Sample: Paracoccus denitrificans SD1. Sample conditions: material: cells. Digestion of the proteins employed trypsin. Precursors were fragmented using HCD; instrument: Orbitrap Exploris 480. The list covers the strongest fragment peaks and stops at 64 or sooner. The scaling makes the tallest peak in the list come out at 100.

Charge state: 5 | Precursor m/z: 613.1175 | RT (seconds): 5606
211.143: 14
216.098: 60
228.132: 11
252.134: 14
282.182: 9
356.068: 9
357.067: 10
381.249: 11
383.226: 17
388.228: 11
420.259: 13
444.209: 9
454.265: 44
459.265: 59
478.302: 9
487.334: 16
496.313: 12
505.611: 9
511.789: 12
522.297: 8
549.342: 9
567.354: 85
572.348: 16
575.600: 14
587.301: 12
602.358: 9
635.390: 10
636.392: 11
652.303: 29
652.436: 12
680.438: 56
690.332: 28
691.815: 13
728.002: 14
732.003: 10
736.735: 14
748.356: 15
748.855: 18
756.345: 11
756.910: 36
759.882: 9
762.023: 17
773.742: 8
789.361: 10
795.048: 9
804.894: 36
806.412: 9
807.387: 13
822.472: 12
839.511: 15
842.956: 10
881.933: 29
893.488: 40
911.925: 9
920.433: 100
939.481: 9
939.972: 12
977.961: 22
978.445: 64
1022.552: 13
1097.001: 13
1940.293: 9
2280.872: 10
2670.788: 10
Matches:
* LPATIAIVTNIDPEHMEHWGSFDALRK	99%
Modified residues: none
Molecular formula: C138H213N37O40S
Mass error: +0.6 ppm
Intensity explained: 42%
Backbone bonds with an ion: 13 of 26
Protein's organism: Paracoccus denitrificans
Residues whose order the peaks leave open: L1-P2, V8-T9, N10-I11, P13-E14, H15-W19, G20-F22, A24-K27
Ion assignments:
- 211.143: b2
- 282.182: b3
- 383.226: b4
- 444.209: int. TNID
- 454.265: int. PATIA
- 478.302: b5-H2O
- 487.334: y4
- 496.313: b5
- 549.342: b6-H2O
- 567.354: b6
- 602.358: y5
- 652.303: y16^3
- 652.436: a7
- 680.438: b7
- 728.002: y18^3
- 807.387: y13^2
- 893.488: y8
- 911.925: y15-NH3^2
- 920.433: y15^2
- 977.961: y16^2